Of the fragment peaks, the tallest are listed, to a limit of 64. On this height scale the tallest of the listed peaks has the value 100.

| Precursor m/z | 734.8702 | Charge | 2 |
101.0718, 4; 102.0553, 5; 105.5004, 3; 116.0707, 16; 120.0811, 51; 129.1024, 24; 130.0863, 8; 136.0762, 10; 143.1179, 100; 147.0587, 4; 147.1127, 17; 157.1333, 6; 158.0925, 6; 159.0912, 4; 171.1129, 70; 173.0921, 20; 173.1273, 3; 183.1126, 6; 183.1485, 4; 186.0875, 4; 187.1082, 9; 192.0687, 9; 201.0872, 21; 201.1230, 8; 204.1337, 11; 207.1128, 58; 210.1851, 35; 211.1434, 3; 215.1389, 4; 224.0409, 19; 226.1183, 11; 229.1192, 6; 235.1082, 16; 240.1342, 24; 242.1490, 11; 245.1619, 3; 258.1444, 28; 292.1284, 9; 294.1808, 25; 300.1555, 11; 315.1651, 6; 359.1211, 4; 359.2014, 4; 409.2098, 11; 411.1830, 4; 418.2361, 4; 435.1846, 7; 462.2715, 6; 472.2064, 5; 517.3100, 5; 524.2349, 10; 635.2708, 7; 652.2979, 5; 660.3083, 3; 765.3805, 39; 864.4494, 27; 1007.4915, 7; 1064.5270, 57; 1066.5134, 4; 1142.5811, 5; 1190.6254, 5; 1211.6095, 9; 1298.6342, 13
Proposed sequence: AVSFGE[Methyl]VLQDDFK
Posterior probability: 90%
Modified residues: methylation on E6 | Precursor error: +0.9 ppm | Intensity explained: 76% | Bonds covered: 11 of 12 | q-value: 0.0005 | Precursor neutral mass: 1467.726 Da | Residues the ladder does not order: A1-V2
Explained peaks: 147.1127 (y1); 294.1808 (y2); 409.2098 (y3); 524.2349 (y4); 652.2979 (y5); 765.3805 (y6); 864.4494 (y7); 1007.4915 (y8); 1064.5270 (y9); 1211.6095 (y10); 1298.6342 (y11); 171.1129 (b2); 258.1444 (b3); 129.1024 (y1-H2O); 130.0863 (y1-NH3); 635.2708 (y5-NH3); 240.1342 (b3-H2O); 143.1179 (a2); 173.0921 (GE[Methyl]-CO internal); 187.1082 (VS internal); 201.0872 (GE[Methyl] internal); 207.1128 (SF-CO internal); 235.1082 (SF internal); 242.1490 (LQ internal); 292.1284 (SFG internal); 300.1555 (GE[Methyl]V internal); 359.1211 (QDD internal); 435.1846 (SFGE[Methyl] internal); 472.2064 (LQDD internal); 101.0718 (imm. Q); 120.0811 (imm. F)

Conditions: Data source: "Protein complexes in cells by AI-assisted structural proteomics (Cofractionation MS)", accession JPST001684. This one is from Bacillus subtilis subsp. subtilis str. 168. Experimental condition: strain: 168. Protein digestion was performed with trypsin. Instrument used: Q Exactive.